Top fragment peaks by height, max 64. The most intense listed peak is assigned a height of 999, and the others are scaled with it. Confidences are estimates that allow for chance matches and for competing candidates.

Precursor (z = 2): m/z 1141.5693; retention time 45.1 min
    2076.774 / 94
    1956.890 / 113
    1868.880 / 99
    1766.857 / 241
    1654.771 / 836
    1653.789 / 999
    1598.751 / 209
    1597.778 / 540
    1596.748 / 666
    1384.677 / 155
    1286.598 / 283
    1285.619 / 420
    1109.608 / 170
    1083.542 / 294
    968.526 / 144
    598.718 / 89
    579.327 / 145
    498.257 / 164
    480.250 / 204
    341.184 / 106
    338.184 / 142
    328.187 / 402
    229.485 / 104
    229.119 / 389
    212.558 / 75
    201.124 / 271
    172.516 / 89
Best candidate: DLVSTLGPDVSDDFLEQLYR
Probability correct: 0.99
Calculated mass: 2281.1114 Da
Precursor mass error: +5.5 ppm
Matched intensity: 60%
Bonds covered: 11 of 19
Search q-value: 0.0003
Precursor neutral mass: 2281.124 Da
Assignments: {"201.124": "a2", "229.119": "b2", "328.187": "b3", "338.184": "y2", "498.257": "b5-H2O", "579.327": "y4", "968.526": "y7", "1083.542": "y8", "1285.619": "y10", "1384.677": "y11", "1596.748": "y13", "1653.789": "y14", "1766.857": "y15"}

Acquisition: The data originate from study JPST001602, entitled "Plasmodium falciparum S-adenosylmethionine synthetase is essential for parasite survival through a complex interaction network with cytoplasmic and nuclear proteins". Experimental condition: organism: Plasmodium falciparum; strain: NF54; extract: streptavidin pull-down of biotinylated proteins; method: nanoLC-MS/MS Orbitrap Exploris 480 DDA positive mode. The proteins had been digested by trypsin. The peptide ions were fragmented by HCD.